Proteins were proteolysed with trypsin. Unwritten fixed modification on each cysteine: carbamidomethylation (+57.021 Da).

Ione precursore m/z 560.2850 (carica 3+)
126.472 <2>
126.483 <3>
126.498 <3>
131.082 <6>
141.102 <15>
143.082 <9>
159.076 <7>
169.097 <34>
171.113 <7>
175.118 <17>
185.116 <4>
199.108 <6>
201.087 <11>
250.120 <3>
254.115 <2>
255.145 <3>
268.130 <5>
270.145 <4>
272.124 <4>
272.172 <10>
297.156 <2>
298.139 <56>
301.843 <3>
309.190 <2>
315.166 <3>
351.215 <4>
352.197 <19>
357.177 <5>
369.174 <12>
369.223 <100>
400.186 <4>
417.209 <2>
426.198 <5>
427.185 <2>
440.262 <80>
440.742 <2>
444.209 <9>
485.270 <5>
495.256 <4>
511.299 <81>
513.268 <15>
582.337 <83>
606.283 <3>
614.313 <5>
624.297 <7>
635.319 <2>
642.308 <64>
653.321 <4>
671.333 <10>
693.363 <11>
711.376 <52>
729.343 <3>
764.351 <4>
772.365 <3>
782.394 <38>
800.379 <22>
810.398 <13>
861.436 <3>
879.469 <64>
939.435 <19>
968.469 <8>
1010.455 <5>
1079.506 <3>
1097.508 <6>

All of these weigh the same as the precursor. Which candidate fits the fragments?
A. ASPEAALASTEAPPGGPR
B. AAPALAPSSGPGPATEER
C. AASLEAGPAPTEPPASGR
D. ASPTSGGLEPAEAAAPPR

Option D. A count of matched b and y ions gives 5 for A, 2 for B, 3 for C and 16 for D.

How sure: very strong, 99%
Peak labels: a2 (131.082), internal PA-CO (141.102), internal AA (143.082), b2 (159.076), internal PA (169.097), internal GL (171.113), y1 (175.118), y3^2+ (185.116), internal PT (199.108), internal AE (201.087), internal AEA-H2O (254.115), y2-NH3 (255.145), internal AEA (272.124), y2 (272.172), internal EPA (298.139), internal SGGL (315.166), y3-H2O (351.215), y3-NH3 (352.197), b4 (357.177), internal PAEA (369.174), y3 (369.223), b5-H2O (426.198), internal EPAE (427.185), y4 (440.262), b5 (444.209), y5 (511.299), internal PTSGGL (513.268), y6 (582.337), b8-H2O (653.321), b8 (671.333), y7-H2O (693.363), y7 (711.376), b9 (800.379), y9 (879.469), b11 (968.469), b12-H2O (1079.506), b12 (1097.508)